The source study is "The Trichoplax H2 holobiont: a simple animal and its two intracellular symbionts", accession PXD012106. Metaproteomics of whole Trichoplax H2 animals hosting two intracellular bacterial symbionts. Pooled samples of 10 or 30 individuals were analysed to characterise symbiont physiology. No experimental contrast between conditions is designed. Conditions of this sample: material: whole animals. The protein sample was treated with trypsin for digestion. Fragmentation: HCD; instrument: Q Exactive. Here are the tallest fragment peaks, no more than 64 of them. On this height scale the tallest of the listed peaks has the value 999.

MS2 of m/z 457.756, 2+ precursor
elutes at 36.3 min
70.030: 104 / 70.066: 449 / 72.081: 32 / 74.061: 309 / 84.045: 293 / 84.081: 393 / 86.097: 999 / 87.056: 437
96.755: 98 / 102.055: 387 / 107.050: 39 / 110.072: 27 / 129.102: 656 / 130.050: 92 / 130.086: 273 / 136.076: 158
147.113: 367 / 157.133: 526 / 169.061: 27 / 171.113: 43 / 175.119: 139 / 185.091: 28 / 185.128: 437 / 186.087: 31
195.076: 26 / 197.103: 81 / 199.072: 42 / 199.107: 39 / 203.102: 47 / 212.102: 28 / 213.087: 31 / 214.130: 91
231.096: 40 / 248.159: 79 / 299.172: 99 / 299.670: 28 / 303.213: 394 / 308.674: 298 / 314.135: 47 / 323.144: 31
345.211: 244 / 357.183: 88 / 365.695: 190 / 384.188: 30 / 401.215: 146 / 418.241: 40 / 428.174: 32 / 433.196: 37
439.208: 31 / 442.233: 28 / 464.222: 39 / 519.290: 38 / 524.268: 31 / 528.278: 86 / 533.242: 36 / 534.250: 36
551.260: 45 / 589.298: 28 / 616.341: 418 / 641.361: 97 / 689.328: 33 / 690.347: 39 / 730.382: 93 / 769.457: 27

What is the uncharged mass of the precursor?
Multiplying (m/z − 1.00728) by 2 gives a neutral mass of 913.497 Da.

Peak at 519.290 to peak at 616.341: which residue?
The gap comes to 97.051. The residue that fits is proline (P), residue mass 97.053.

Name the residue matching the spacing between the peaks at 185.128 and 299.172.
The gap comes to 114.044. The residue that fits is asparagine (N), residue mass 114.043.

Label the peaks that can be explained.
{"175.12": "y1", "303.21": "y2", "418.24": "y3", "519.29": "y4", "616.34": "y5", "308.67": "y5++", "730.38": "y6", "365.70": "y6++", "401.22": "y7++", "185.13": "b2", "299.17": "b3", "299.67": "y5-H2O++", "357.18": "y6-NH3++", "157.13": "a2", "171.11": "internal PT-CO", "186.09": "internal AN", "199.11": "internal PT", "212.10": "internal NP", "314.14": "internal PTD", "384.19": "internal ANPT", "428.17": "internal NPTD", "442.23": "internal PTDK", "70.07": "immonium P", "74.06": "immonium T", "84.08": "immonium K-NH3", "86.10": "immonium L/I", "87.06": "immonium N"}

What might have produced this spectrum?
LANPTDKR (confidence 99%)